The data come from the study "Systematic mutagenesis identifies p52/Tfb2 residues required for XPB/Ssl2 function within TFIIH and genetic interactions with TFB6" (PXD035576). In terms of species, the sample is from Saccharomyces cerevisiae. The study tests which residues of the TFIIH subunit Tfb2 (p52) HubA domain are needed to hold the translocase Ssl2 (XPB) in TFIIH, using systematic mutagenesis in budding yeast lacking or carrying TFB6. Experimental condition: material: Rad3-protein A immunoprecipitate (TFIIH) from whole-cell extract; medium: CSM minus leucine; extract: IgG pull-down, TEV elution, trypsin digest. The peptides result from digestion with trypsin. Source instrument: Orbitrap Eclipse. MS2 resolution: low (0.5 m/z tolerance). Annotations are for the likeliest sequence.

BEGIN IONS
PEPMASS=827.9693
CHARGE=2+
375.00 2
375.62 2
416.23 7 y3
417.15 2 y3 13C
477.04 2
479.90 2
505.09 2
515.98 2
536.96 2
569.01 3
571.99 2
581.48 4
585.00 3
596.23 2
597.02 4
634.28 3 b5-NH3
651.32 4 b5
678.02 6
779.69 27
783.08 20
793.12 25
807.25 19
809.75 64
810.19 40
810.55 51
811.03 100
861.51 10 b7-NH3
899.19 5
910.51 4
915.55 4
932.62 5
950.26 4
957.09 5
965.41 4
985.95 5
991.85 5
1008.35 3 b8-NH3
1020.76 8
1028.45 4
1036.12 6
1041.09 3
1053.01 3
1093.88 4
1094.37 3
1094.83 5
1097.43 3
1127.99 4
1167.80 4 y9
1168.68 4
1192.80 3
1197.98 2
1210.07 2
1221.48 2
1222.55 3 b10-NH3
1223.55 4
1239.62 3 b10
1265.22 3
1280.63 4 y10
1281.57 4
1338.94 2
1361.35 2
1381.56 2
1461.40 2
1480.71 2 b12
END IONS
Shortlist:
1. NFILYNIFTILQR 90%
PTMs: none | Backbone bonds with an ion: 5 of 12 | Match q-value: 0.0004 | Source protein: Cytochrome B pre-mRNA-processing protein 2 (CBP2, P03874) | Residues: 335-347 | Protein's organism: Saccharomyces cerevisiae | Order not shown by the fragments: N1-I3, N6-I10, L11-Q12